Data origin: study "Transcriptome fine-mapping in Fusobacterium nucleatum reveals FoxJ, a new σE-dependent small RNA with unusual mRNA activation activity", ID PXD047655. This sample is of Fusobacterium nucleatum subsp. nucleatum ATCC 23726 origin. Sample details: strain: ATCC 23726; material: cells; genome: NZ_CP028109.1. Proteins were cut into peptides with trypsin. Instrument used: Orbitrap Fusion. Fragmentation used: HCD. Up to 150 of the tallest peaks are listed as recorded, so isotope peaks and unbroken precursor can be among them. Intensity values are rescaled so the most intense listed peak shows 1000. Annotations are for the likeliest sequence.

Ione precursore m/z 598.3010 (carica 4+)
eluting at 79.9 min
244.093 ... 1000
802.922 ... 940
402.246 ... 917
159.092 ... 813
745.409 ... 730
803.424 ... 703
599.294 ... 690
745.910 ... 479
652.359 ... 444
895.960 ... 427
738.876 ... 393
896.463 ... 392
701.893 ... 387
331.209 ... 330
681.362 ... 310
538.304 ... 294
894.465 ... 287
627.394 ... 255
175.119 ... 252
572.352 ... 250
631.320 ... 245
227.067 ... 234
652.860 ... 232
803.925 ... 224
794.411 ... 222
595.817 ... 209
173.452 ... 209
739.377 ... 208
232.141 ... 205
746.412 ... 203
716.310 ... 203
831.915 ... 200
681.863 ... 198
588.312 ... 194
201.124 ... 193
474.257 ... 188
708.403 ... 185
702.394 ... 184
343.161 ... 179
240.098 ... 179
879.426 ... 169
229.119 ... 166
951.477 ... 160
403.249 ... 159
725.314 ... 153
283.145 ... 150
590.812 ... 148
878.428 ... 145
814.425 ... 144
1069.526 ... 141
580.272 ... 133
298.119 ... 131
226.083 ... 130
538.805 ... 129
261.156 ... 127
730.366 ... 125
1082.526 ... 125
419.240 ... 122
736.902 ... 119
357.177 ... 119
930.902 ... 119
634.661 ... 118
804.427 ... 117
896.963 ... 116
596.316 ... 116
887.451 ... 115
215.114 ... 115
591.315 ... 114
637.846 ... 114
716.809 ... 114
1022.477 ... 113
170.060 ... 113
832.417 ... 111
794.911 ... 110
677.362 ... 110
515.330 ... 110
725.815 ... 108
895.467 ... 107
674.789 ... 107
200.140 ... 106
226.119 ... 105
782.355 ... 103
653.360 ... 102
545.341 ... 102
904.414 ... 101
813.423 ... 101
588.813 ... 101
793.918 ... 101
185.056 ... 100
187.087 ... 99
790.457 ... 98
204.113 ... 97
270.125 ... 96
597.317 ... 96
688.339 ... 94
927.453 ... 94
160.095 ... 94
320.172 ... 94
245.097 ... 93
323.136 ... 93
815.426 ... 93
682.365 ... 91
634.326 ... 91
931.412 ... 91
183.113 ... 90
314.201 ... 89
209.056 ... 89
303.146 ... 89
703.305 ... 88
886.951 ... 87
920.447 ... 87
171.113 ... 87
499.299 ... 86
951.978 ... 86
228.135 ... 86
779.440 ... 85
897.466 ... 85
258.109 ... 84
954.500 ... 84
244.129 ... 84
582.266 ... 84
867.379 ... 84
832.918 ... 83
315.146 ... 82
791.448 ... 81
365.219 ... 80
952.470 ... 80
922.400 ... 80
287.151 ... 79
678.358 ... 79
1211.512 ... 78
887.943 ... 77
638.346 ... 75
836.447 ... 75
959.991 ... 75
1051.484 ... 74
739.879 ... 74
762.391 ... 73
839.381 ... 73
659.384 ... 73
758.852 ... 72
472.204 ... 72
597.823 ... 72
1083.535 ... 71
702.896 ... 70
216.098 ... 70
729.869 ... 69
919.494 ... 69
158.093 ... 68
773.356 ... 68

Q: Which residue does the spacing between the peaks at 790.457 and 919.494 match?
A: Between the peaks lies a gap of 129.037, matching glutamate (E), for which the residue mass is 129.043.

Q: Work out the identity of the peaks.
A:
m/z 627.394: y5
m/z 314.201: y5²⁺
m/z 790.457: y6 +Y
m/z 919.494: y7 +E
m/z 538.304: y8²⁺ +R
m/z 595.817: y9²⁺ +D
m/z 652.359: y10²⁺ +L
m/z 701.893: y11²⁺ +V
m/z 745.409: y12²⁺ +S
m/z 802.922: y13²⁺ +N[Deamidated]
m/z 895.960: y14²⁺ +W
m/z 959.991: y15²⁺ +Q
m/z 244.093: b2 +DQ
m/z 343.161: b3 +V
m/z 472.204: b4 +E
m/z 200.140: y3-NH3²⁺
m/z 736.902: y12-NH3²⁺
m/z 793.918: y13-H2O²⁺
m/z 794.411: y13-NH3²⁺
m/z 886.951: y14-H2O²⁺
m/z 887.451: y14-NH3²⁺
m/z 951.477: y15-NH3²⁺
m/z 226.083: b2-H2O
m/z 227.067: b2-NH3
m/z 216.098: a2
m/z 357.177: QVE internal
m/z 159.092: immonium W
m/z 160.095: immonium W iso1
m/z 245.097: b2 iso1
m/z 538.805: y8²⁺ iso1
m/z 596.316: y9²⁺ iso1
m/z 652.860: y10²⁺ iso1
m/z 653.360: y10²⁺ iso2
m/z 702.394: y11²⁺ iso1
m/z 702.896: y11²⁺ iso2
m/z 745.910: y12²⁺ iso1
m/z 746.412: y12²⁺ iso2
m/z 794.911: y13-NH3²⁺ iso1
m/z 803.424: y13²⁺ iso1
m/z 803.925: y13²⁺ iso2
m/z 804.427: y13²⁺ iso3
m/z 896.463: y14²⁺ iso1
m/z 896.963: y14²⁺ iso2
m/z 897.466: y14²⁺ iso3
m/z 951.978: y15-NH3²⁺ iso1

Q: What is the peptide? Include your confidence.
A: DQVEQWN[Deamidated]SVLDREYPNLRK (confidence 0.99)

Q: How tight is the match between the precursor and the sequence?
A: The error is +3.6 ppm relative to the theoretical m/z of 598.2988.

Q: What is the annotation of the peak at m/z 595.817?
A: m/z 595.817 is y9²⁺: the last 9 residues (DREYPNLRK), charge 2+.